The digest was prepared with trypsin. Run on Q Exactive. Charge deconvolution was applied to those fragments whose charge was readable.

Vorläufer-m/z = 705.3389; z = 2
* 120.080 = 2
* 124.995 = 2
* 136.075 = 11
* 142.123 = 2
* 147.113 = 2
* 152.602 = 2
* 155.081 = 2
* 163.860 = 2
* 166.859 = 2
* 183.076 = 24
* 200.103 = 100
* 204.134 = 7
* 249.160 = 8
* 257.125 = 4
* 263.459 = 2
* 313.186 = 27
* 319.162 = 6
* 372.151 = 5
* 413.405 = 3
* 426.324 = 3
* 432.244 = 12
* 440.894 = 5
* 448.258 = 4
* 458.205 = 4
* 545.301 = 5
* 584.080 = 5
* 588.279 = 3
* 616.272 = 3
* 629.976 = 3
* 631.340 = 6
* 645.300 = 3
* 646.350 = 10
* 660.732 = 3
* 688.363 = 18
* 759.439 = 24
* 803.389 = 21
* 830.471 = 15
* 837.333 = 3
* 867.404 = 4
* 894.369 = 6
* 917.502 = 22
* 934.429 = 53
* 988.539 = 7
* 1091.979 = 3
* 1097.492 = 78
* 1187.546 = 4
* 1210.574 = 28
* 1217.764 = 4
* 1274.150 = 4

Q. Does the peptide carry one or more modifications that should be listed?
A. None to report.

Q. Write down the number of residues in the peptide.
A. The peptide has 13 residues.

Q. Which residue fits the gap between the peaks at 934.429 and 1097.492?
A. Taking the difference yields 163.063, in agreement with tyrosine (Y), residue mass 163.063.

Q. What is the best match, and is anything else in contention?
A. AQLYMDGAQIDGK [confident]

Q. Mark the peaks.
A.
| m/z | ion |
|---|---|
| 136.075 | immonium Y |
| 147.113 | y1 |
| 183.076 | b2-NH3 |
| 200.103 | b2 |
| 204.134 | y2 |
| 257.125 | GAQ internal |
| 313.186 | b3 |
| 319.162 | y3 |
| 372.151 | DGAQ internal |
| 432.244 | y4 |
| 631.340 | y6 |
| 688.363 | y7 |
| 803.389 | y8 |
| 934.429 | y9 |
| 1097.492 | y10 |
| 1210.574 | y11 |

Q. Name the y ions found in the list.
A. y1, y2, y3, y4, y6, y7, y8, y9, y10 and y11.

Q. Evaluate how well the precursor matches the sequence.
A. Error -1.7 ppm vs. calculated m/z 705.3401.

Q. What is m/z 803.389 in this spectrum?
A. For m/z 803.389, the assignment is y8: the last 8 residues (DGAQIDGK), charge 1+.